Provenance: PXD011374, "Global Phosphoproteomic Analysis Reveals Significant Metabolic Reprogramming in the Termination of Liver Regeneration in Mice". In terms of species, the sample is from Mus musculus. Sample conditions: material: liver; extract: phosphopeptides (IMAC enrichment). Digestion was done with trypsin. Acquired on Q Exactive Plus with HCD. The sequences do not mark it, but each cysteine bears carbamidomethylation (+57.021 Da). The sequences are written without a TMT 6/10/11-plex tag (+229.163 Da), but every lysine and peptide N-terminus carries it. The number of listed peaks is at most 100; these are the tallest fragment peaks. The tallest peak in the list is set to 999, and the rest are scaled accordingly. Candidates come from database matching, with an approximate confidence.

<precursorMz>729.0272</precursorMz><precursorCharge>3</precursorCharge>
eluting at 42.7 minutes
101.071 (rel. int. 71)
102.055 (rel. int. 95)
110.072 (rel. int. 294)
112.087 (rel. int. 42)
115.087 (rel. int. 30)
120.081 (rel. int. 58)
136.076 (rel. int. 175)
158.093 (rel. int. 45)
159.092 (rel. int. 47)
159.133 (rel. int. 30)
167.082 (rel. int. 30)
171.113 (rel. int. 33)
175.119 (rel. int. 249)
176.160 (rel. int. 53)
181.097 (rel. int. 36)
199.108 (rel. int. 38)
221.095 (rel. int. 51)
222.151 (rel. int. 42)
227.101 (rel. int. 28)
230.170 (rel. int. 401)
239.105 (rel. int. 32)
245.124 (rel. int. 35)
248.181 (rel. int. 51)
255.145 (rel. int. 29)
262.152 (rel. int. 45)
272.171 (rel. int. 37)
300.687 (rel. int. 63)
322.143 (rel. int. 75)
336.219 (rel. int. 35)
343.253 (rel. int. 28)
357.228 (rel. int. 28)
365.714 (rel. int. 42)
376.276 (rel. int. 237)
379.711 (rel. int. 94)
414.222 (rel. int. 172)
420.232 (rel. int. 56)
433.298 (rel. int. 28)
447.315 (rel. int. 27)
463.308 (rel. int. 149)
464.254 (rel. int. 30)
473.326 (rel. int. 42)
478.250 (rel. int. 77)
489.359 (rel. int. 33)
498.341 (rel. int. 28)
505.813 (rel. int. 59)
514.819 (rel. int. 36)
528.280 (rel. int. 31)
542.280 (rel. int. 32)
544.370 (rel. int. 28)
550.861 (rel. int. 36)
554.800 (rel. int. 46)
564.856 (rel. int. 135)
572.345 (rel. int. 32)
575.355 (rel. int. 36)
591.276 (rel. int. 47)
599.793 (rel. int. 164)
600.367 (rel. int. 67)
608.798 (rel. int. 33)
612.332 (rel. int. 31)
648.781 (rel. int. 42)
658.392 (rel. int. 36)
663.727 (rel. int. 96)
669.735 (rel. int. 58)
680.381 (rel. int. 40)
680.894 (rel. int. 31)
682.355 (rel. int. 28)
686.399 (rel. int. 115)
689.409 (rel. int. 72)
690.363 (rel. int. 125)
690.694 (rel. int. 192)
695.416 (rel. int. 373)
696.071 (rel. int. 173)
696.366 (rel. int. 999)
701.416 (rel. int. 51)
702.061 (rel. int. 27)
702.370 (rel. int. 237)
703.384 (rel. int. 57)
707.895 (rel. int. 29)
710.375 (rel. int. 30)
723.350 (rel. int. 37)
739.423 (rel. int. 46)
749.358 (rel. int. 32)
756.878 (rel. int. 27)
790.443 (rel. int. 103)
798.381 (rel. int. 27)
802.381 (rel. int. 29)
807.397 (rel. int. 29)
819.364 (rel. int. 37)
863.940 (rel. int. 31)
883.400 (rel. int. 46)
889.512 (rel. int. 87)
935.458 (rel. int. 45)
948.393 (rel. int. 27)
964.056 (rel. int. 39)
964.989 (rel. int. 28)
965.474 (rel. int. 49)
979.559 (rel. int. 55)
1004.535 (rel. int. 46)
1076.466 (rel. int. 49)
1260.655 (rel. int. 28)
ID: GRWES(+79.97)QQDVSQTLVSR
Confidence: confident
Mods: phosphorylation on S5; Theoretical neutral mass: 2184.0528 Da; Mass error: +3.2 ppm; Matched intensity: 39%; Bonds covered: 9 of 15; Taxon: Mus musculus; Order not shown by the fragments: G1-R2, W3-E4, S10-Q11, T12-V14
Ions assigned:
101.071  imm. Q
102.055  imm. E
112.087  imm. R-17
158.093  y1-17
159.092  imm. W
175.119  y1
222.151  b2^2
230.170  intact tag
245.124  y2-17
262.152  y2
379.711  b4^2
414.222  b5-98^2
478.250  b6-98^2
542.280  b7-98^2
575.355  y5
599.793  b8-98^2
648.781  b8^2
696.366  prec-98^3
723.350  prec-17^3
756.878  b11-98^2
790.443  y7
807.397  b12-98^2
863.940  b13-98^2
889.512  y8
1004.535  y9
1260.655  y11